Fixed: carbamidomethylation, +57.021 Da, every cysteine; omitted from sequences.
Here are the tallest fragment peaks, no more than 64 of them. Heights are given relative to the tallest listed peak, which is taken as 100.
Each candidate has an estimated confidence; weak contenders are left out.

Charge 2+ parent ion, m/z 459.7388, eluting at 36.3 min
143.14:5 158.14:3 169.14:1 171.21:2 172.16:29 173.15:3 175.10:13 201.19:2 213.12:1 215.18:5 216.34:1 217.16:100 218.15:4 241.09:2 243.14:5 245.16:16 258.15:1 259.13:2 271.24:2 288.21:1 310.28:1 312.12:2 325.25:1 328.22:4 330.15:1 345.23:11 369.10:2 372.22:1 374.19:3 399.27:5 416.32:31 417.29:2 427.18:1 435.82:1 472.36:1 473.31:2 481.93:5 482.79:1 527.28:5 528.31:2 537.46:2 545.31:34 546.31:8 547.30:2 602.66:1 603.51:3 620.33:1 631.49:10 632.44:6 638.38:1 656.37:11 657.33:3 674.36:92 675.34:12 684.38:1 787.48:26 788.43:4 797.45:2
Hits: {"MLEEAGLR": "99%"}
Modified residues: none | Calculated mass: 917.4641 Da | Bond coverage: 6 of 7 | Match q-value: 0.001
Fragment ions:
217.16	a2
674.36	y6
545.31	y5
416.32	y4
787.48	y7
245.16	b2
175.10	y1
675.34	y6+i
345.23	y3
656.37	y6-H2O
546.31	y5+i
527.28	y5-H2O
399.27	y4-NH3
788.43	y7+i
328.22	y3-NH3
374.19	b3
158.14	y1-NH3
417.29	y4+i
271.24	y2-NH3

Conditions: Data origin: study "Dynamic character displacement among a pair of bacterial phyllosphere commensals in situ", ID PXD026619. The study's record names Rhizobium sp. Leaf68 and Sphingomonas sp. Leaf257. Digestion enzyme: trypsin. Measured on Orbitrap Fusion (HCD). The fragment scans are low resolution (about ±0.5 m/z).